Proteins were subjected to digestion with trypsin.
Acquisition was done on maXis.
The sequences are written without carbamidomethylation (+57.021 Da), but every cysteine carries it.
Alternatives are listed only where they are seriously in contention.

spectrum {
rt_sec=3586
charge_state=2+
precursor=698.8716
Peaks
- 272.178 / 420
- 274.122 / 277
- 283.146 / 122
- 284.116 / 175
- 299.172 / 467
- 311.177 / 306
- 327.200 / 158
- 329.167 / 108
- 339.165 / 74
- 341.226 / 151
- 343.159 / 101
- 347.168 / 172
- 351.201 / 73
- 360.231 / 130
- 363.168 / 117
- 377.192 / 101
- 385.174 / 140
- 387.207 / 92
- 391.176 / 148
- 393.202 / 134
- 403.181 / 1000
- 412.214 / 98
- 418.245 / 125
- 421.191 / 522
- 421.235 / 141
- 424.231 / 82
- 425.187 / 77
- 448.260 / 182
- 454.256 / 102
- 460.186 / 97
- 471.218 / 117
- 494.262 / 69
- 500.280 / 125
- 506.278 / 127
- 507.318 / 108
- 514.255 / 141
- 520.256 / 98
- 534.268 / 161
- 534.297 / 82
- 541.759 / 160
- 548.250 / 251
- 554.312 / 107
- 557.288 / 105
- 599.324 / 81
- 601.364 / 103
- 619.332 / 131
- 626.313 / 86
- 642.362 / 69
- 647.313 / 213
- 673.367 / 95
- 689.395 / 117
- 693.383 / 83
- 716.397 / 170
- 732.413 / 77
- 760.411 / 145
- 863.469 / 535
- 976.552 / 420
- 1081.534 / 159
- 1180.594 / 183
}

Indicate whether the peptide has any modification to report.
No, there is none to report.

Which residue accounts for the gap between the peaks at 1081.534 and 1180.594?
The separation is 99.060, consistent with valine (V) at residue mass 99.068.

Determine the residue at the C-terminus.
Valine, i.e. V.

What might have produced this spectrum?
FSWIFDREVVV
P(correct): 0.99

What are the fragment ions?
y5: 601.364
y6: 716.397
y7: 863.469
y8: 976.552
b3: 421.191
b4: 534.268
b8: 1081.534
b9: 1180.594
b3-H2O: 403.181
a3: 393.202
a4: 506.278
int. SWI: 387.207
int. FDRE: 548.250

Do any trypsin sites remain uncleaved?
1, after R7.

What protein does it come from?
Acyl-[acyl-carrier-protein] desaturase (LOC123445137, A0A8I6XC92), residues 368 to 378; number of other genes with the same peptide: 1.